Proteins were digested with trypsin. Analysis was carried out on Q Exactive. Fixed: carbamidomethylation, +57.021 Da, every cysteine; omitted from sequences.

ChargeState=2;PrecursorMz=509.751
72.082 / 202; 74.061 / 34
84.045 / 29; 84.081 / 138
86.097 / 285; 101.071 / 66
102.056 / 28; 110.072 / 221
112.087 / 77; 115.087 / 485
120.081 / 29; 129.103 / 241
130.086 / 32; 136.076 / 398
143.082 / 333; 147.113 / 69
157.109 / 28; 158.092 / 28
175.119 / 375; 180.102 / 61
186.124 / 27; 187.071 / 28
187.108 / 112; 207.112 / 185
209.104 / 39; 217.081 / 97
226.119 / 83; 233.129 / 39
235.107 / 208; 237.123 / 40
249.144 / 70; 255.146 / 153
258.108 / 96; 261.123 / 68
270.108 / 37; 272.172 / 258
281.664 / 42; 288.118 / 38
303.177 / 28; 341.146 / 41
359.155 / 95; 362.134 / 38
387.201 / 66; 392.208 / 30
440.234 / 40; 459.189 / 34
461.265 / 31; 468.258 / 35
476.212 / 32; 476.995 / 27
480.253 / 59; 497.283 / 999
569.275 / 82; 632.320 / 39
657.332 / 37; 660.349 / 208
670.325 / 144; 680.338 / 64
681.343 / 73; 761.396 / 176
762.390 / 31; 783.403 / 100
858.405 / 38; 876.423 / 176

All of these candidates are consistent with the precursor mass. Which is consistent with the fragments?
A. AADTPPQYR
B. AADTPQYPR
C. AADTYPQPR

AADTYPQPR, choice C.

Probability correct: 99%
Fragment assignments: 175.119 is y1, 272.172 is y2, 497.283 is y4, 249.144 is y4 2+, 660.349 is y5, 761.396 is y6, 876.423 is y7, 143.082 is b2, 258.108 is b3, 359.155 is b4, 157.109 is y1-H2O, 158.092 is y1-NH3, 255.146 is y2-NH3, 480.253 is y4-NH3, 858.405 is y7-H2O, 341.146 is b4-H2O, 115.087 is a2, 187.071 is int AD, 217.081 is int DT, 226.119 is int PQ, 233.129 is int YP-CO, 261.123 is int YP, 270.108 is int ADT-H2O, 288.118 is int ADT, 74.061 is imm. T, 84.045 is imm. Q-NH3, 101.071 is imm. Q, 112.087 is imm. R-NH3, 136.076 is imm. Y